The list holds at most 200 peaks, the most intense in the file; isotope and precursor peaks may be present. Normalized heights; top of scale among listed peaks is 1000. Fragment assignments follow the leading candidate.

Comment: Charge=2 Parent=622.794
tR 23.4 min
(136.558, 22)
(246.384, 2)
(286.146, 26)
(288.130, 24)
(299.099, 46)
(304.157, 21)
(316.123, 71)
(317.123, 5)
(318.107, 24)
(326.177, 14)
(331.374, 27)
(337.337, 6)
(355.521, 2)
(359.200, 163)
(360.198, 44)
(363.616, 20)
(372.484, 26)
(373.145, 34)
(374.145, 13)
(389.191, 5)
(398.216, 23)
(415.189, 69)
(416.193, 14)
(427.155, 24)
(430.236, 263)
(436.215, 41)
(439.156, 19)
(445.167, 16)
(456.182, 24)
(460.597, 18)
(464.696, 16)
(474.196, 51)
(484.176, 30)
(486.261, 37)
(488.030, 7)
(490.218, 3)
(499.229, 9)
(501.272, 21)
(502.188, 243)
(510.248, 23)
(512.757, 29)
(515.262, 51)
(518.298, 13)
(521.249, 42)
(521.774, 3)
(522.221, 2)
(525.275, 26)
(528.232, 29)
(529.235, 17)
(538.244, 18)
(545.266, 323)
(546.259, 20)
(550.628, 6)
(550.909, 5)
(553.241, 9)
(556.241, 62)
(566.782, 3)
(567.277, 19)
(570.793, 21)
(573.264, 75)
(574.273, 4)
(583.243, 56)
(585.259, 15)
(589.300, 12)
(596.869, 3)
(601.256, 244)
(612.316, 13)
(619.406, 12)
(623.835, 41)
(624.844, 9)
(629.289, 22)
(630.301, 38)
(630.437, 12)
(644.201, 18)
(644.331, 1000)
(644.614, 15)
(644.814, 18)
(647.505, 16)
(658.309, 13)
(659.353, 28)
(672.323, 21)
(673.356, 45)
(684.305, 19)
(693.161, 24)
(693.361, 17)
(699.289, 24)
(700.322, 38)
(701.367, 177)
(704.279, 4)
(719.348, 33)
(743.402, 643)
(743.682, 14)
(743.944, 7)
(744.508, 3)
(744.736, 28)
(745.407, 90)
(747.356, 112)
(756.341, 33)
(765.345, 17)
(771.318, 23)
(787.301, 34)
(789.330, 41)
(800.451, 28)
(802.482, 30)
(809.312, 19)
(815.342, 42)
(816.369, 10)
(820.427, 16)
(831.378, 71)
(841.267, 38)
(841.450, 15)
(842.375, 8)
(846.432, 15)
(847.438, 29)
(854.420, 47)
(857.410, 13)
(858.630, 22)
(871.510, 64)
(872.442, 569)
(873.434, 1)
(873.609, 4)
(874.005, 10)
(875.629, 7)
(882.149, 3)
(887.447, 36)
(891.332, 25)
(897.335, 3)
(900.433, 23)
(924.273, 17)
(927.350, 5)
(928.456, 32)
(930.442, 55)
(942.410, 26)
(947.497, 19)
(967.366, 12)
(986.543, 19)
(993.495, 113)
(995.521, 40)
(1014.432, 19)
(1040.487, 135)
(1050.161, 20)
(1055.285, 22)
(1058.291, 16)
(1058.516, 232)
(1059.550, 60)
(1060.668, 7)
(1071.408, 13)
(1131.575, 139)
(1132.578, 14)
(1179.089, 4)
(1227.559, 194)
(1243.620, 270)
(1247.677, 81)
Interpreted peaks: 359.200 y3 +PSR, 430.236 y4 +A, 545.266 y5 +D, 644.331 y6 +V, 743.402 y7 +V, 872.442 y8 +E, 1058.516 y9 +W, 373.145 b3 +GEW, 502.188 b4 +E, 601.256 b5 +V, 700.322 b6 +V, 815.342 b7 +D, 528.232 y5-NH3, 854.420 y8-H2O, 521.249 y9-NH3++, 484.176 b4-H2O, 583.243 b5-H2O, 474.196 a4, 573.264 a5, 427.155 internal EWE-H2O, 445.167 internal EWE, 374.145 b3 iso1, 529.235 y5-NH3 iso1
Proposed sequence: GEWEVVDAPSR
Estimated probability: 99%
Monoisotopic mass: 1243.5833 Da
Bond coverage: 7 of 10
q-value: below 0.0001
Source protein: dipeptidyl-peptidase IV (PDIGIT_LOCUS2149, A0A9W4XEP5)
Position in protein: 527-537
Taxon: Periconia digitata
Measured neutral mass: 1243.573 Da

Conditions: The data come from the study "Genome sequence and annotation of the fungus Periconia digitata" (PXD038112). The sample derives from Periconia digitata. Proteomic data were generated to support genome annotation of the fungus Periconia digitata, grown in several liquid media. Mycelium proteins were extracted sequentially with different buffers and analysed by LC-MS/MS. Mycelium ground in liquid nitrogen, sequential Tris/NaCl/urea/guanidine extraction, reduction, alkylation, trypsin digestion, C18 cleanup; nanoUHPLC timsTOF Pro PASEF DDA, Aurora C18 column, 57 min gradient. Sample details: strain: Y3 (CNCM I-4278); material: mycelium. Proteins were proteolysed with trypsin. Analysis was carried out on timsTOF Pro.